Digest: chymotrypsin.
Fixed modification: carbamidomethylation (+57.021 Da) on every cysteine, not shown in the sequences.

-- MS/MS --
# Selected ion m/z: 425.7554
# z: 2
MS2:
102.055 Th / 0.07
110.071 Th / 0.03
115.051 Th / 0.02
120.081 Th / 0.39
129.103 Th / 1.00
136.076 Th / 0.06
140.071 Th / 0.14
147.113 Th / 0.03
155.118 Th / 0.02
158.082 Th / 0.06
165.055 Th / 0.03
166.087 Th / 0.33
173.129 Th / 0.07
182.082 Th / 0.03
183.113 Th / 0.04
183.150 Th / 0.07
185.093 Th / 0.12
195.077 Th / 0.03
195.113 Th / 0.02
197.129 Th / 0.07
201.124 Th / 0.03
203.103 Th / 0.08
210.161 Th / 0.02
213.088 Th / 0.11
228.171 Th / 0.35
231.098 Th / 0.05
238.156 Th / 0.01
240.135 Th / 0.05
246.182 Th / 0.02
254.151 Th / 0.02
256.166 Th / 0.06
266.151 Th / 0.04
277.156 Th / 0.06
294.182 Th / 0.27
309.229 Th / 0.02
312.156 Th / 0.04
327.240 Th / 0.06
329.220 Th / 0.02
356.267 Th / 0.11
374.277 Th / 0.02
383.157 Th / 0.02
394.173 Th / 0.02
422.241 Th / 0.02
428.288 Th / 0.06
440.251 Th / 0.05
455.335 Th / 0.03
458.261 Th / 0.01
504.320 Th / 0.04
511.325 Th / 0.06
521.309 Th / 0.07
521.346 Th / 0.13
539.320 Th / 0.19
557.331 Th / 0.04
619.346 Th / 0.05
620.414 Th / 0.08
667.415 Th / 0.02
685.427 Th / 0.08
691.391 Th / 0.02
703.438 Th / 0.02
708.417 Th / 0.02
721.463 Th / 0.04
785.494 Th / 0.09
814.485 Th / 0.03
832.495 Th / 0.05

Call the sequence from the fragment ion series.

Precursor at m/z 425.7554 and 2+, hence neutral mass 849.496 Da.

From the C-terminus, the y series, with water plus one proton (19.018) as its origin:
y1 166.087: +147.069 = F
y2 294.182: +128.095 = K
y4 521.346: +227.164 = a mass that would fit K + V
y5 620.414: +99.068 = V
y6 721.463: +101.049 = T
End of the y ladder to MH+: 129.04 = E

b series, N-terminal residue first, counted from a proton (1.007):
b2 231.098: +230.091 = a mass that would fit E + T, or M + V
b4 458.261: +227.163 = a mass that would fit K + V
b5 557.331: +99.070 = V
b6 685.427: +128.096 = K
From: last b ion; to: whole peptide (MH+ - H2O); difference: 147.07 = F

Given the precursor mass, the b ion at 458.261 and the y ion at 521.346 break bonds that are 128.10 apart: K

Peptide: ETVKVKF | calculated mass: 849.496 Da.

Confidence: secure, 99%
Peaks accounted for:
ion	m/z
Imm-F	120.081
y1	166.087
y2	294.182
b5-H2O	539.320
y4	521.346
b2-H2O	213.088
internal KVK	356.267
a2	203.103
y5	620.414
b6	685.427
a1	102.055
internal VKV	327.240
y2-NH3	277.156
internal TVKV	428.288
b2	231.098
b4-H2O	440.251
b3-H2O	312.156
y6	721.463
y4-NH3	504.320
b5	557.331
internal VKVK	455.335
b6-H2O	667.415
internal TVK	329.220
b4	458.261